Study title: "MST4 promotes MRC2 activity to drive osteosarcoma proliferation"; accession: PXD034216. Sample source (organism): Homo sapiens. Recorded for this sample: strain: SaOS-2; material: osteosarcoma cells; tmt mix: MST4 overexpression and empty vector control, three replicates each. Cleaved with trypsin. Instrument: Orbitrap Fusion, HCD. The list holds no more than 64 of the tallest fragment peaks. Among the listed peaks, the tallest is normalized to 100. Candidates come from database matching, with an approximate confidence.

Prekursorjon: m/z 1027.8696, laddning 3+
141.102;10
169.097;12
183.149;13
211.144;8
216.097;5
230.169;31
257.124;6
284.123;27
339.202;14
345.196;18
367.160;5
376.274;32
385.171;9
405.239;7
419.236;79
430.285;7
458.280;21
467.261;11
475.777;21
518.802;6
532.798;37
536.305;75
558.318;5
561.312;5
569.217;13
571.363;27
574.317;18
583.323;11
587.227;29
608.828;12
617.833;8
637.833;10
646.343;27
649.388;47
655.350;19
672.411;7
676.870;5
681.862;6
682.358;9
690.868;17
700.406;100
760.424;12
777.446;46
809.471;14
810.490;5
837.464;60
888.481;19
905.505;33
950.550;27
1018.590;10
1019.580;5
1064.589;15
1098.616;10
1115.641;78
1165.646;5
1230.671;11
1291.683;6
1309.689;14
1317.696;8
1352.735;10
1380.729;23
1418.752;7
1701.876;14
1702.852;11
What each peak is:
ion	m/z
b4	700.41
b5²⁺	419.24
y7	1115.64
y2	536.31
b5	837.46
y3	649.39
y4	777.45
b7²⁺	532.80
y5	905.51
y1	376.27
intact tag	230.17
internal PADTSD	587.23
internal PAD	284.12
b3	571.36
b6	950.55
b10-H2O²⁺	646.34
b11	1380.73
b6²⁺	475.78
b2	458.28
b10²⁺	655.35
y5-NH3	888.48
b8-H2O²⁺	574.32
b1	345.20
b11²⁺	690.87
b7	1064.59
a5	809.47
internal PLQ	339.20
b10	1309.69
y13	1701.88
internal PL-CO	183.15
y4-NH3	760.42
internal AP	169.10
b8²⁺	583.32
y8	1230.67
internal PLQQ	467.26
y7-NH3	1098.62
y6	1018.59
a11	1352.74
internal AP-CO	141.10
b11-NH3²⁺	682.36
internal PADT	385.17
b9-H2O²⁺	617.83
internal PL	211.14
y9	1317.70
a2	430.29
a4	672.41
y10	1418.75
b10-H2O	1291.68
b11-H2O²⁺	681.86
internal QQ	257.12
y7²⁺	558.32
internal NT	216.10
b8	1165.65
What it could be:
#1 [TMT6plex]-DIIEHLNTSGAPADTSDPLQQIC[Carbamidomethyl]K[TMT6plex] (99%)
PTMs: a TMT 6/10/11-plex tag on the N-terminus, carbamidomethylation on C23 and a TMT 6/10/11-plex tag on K24; Calculated mass: 3080.5854 Da; Precursor mass error: +0.5 ppm; Intensity explained: 93%; Species: Homo sapiens; Neutral mass: 3080.587 Da; Order not fixed by the main ion series: S9-G10, P12-D14